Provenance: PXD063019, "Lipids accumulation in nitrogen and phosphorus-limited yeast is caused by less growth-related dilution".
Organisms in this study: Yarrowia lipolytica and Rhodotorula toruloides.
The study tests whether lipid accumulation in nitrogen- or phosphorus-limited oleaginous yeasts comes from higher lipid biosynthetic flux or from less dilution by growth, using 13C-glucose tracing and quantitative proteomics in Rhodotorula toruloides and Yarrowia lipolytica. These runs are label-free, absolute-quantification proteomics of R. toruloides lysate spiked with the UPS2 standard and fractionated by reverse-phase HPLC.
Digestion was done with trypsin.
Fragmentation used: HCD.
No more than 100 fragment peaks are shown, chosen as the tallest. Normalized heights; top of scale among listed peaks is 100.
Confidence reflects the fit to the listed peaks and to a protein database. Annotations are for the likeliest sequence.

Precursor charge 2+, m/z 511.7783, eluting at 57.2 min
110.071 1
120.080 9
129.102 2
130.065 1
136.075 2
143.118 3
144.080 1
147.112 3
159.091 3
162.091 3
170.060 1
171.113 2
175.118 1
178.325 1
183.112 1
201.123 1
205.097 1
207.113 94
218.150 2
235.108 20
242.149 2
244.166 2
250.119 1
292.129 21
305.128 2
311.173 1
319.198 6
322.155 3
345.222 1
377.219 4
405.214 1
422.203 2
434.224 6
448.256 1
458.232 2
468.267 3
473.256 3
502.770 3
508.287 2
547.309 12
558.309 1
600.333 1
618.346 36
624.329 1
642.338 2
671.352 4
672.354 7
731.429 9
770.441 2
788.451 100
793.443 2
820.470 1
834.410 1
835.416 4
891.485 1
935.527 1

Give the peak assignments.
147.112,y1
218.150,y2
319.198,y3
434.224,y4
547.309,y5
618.346,y6
731.429,y7
788.451,y8
935.527,y9
468.267,y9^2+
235.108,b2
292.129,b3
405.214,b4
129.102,y1-H2O
201.123,y2-NH3
600.333,y6-H2O
770.441,y8-H2O
207.113,a2
377.219,a4
502.770,parent-H2O^2+
143.118,int GL-CO
171.113,int GL
205.097,int FG
242.149,int GLA
120.080,F immonium

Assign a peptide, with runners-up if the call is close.
SFGLALDTAK
Match confidence: secure, 99%
Next best: none in contention

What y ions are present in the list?
y1, y2, y3, y4, y5, y6, y7, y8 and y9.

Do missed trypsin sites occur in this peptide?
Missed sites: 0.

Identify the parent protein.
Voltage-dependent ion-selective channel (Rt10032_c13g4990, A0A511KKS7, Rhodotorula toruloides), residues 275 to 284; number of other genes with the same peptide: 2.